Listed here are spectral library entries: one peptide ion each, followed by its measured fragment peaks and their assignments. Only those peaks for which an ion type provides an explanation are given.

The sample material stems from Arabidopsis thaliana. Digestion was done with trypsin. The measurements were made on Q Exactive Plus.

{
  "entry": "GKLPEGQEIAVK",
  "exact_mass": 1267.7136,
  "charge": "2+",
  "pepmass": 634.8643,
  "peakList": {"1083.60": [13, "y10+"], "1023.53": [4, "b10+"], "970.52": [100, "y9+"], "873.46": [9, "y8+"], "744.42": [12, "y7+"], "654.31": [10, "int. PEGQEI"], "542.30": [4, "y10++"], "541.22": [6, "int. PEGQE"], "485.76": [24, "y9++"], "317.21": [4, "y3+"], "299.21": [42, "b3+"], "282.18": [5, "b3-NH3+"], "281.20": [39, "b3-H2O+"], "271.21": [6, "a3+"], "186.12": [66, "b2+"], "147.11": [16, "y1+"], "130.09": [6, "y1-NH3+"], "129.10": [45, "y1-H2O+"], "102.06": [4, "imm. E"]}
}
Probability: 99%

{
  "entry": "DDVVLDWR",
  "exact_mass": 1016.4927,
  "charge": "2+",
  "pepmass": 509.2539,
  "peakList": {"787.44": [11, "y6+"], "688.38": [53, "y5+"], "589.31": [38, "y4+"], "572.28": [2, "y4-NH3+"], "476.22": [14, "y3+"], "429.19": [3, "b4+"], "361.20": [100, "y2+"], "344.17": [3, "y2-NH3+"], "330.13": [31, "b3+"], "328.19": [2, "int. VLD"], "312.12": [2, "b3-H2O+"], "302.14": [10, "a3+"], "231.06": [40, "b2+"], "215.10": [3, "int. DV"], "213.16": [2, "int. VL"], "203.07": [16, "a2+"], "199.14": [4, "int. VV"], "187.11": [3, "int. DV-CO"], "185.16": [3, "int. VL-CO"], "175.12": [9, "y1+"], "171.15": [9, "int. VV-CO"], "159.09": [3, "imm. W"], "158.09": [1, "y1-NH3+"], "88.04": [4, "a1+"], "86.10": [17, "imm. L/I"], "72.08": [100, "imm. V"]}
}
Probability: 99%

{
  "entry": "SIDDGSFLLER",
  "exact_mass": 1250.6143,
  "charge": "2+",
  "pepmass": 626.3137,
  "peakList": {"1051.50": [58, "y9+"], "936.48": [14, "y8+"], "821.45": [17, "y7+"], "764.43": [7, "y6+"], "677.40": [7, "y5+"], "530.33": [6, "y4+"], "417.25": [7, "y3+"], "201.12": [24, "b2+"], "183.11": [7, "b2-H2O+"], "175.12": [21, "y1+"], "173.13": [100, "a2+"], "120.08": [13, "imm. F"], "102.06": [6, "imm. E"], "88.04": [11, "imm. D"]}
}
Probability: 99%